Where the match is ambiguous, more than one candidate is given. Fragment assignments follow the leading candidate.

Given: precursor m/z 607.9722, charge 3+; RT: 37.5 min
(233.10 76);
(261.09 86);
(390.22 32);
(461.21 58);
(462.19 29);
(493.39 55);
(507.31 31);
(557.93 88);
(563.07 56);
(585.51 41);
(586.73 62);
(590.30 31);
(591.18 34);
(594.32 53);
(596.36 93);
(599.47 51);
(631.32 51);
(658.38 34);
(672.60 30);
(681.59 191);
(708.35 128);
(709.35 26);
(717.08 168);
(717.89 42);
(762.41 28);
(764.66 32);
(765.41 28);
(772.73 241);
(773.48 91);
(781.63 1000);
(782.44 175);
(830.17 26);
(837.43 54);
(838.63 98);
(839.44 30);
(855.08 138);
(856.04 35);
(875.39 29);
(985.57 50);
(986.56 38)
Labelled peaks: {"507.31": "y4", "594.32": "y5 +S", "708.35": "y6 +N", "837.43": "y7 +E", "681.59": "y12++", "717.08": "y13++ +A", "781.63": "y14++ +E", "855.08": "y15++ +F", "261.09": "b2 +IF", "390.22": "b3 +E", "461.21": "b4 +A", "985.57": "b9", "493.39": "b9++", "557.93": "b10++ +E", "838.63": "b15++", "233.10": "a2", "772.73": "y14-H2O++ or y14-NH3++", "709.35": "y6 13C", "986.56": "b9 13C"}
Top hit: IFEAPKDLAENSNVM(+15.99)K (firm, 99%)
PTMs: oxidation on M15 | Monoisotopic mass: 1820.8979 Da | Precursor mass error: -1.7 ppm | Intensity explained: 72%

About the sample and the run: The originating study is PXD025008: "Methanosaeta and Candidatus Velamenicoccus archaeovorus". Proteolysis was carried out with trypsin. MS instrument: LTQ Orbitrap Velos | fragmentation: CID. Fragments were measured at unit resolution, so match them within 0.5 m/z.